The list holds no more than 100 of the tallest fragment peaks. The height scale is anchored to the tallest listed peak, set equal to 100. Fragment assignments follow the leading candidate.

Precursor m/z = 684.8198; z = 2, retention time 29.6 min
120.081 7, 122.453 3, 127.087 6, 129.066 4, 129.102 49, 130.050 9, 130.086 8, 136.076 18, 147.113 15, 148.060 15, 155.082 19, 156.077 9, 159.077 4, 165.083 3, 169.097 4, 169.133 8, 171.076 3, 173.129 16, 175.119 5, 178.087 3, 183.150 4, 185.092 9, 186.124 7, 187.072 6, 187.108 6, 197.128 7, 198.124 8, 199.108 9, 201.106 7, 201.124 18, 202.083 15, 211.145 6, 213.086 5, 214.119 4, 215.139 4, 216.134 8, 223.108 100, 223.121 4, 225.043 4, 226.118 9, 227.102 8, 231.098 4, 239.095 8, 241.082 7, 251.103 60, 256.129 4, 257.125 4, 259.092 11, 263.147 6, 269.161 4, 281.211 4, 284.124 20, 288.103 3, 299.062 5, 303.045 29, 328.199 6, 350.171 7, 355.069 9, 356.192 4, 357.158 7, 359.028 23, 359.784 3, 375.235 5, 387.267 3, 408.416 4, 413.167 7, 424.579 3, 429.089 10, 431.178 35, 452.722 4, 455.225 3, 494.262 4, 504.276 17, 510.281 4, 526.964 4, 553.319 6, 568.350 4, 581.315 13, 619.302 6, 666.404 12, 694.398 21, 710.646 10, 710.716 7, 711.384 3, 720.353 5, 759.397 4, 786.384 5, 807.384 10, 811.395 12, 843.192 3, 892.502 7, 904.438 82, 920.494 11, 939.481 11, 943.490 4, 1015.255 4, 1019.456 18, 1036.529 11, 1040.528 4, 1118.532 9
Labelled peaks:
| m/z | ion |
|---|---|
| 136.076 | imm(Y) |
| 201.124 | y2-H2O |
| 223.108 | a2 |
| 251.103 | b2 |
| 350.171 | b3 |
| 375.235 | y3 |
| 452.722 | y8 2+ |
| 504.276 | y4 |
| 619.302 | y5 |
| 720.353 | y6 |
| 807.384 | y7 |
| 904.438 | y8 |
| 1019.456 | y9 |
| 1118.532 | y10 |
Proposed sequence: SYVDPSTDERLS
How sure: near certain
Elemental formula: C57H89N15O24 | Monoisotopic mass: 1367.6205 Da | Cleavages seen: 8 of 11 | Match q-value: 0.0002 | Cleavage: one end was not made by the enzyme | Order taken from the database: S1-Y2, R10-S12

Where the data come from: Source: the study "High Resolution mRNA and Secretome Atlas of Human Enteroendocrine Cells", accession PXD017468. This sample is of Homo sapiens origin. Conditions of this sample: material: organoid conditioned medium; treatment: forskolin; dose: 10 µM; time: 24 h secretion after 5 days differentiation; extract: 10 kDa filtrate, endogenous peptides. Protease: trypsin. Run on Q Exactive HF, fragmented with HCD.